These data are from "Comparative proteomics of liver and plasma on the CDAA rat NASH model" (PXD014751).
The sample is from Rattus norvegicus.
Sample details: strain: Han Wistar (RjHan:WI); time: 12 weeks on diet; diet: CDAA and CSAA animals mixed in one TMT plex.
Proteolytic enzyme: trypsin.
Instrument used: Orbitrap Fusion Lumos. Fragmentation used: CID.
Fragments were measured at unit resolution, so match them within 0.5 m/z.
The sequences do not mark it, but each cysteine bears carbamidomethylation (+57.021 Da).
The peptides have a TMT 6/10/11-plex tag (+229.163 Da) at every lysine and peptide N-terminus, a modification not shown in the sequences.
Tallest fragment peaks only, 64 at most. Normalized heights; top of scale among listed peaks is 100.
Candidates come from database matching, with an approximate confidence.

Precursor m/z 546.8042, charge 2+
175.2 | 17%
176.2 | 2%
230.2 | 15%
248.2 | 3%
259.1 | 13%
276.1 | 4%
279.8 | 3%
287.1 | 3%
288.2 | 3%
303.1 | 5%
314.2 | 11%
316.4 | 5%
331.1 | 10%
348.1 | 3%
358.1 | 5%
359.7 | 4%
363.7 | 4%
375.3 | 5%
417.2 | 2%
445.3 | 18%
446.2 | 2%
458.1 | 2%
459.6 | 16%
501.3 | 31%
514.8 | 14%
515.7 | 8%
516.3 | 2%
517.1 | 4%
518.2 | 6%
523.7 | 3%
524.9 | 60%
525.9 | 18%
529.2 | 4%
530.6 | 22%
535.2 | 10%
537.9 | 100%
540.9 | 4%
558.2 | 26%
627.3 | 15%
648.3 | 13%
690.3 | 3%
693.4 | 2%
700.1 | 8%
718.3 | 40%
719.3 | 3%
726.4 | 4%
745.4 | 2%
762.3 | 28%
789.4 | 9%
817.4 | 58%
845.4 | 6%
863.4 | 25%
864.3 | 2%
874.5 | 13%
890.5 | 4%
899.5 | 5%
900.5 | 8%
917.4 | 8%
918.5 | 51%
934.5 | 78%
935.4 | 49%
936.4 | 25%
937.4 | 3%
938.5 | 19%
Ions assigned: p-H2O^2 at 537.9, b5 at 817.4, b6 at 918.5, b4 at 718.3, y6 at 762.3, b3 at 558.2, b2 at 445.3, y1 at 175.2, y5 at 648.3, y2-NH3 or y4-H2O^2 at 259.1, y4 at 535.2, b1 at 331.1, a5 at 789.4, y4-NH3 at 518.2, y3-NH3 at 358.1, y3 at 375.3, a1 at 303.1, y2 at 276.1, a4 at 690.3, b4 iso1 at 719.3, y6-NH3 at 745.4, a2 at 417.2, b2 iso1 at 446.2
Leading candidate: TNICVTR
Confidence: 99%
PTMs: only the fixed ones
Precursor mass error: -2.0 ppm
Intensity explained: 45%
Backbone bonds with an ion: 6 of 6
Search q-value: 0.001
From protein: Long-chain specific acyl-CoA dehydrogenase, mitochondrial (Acadl, P15650)
Location: 339-345
Order taken from the database: none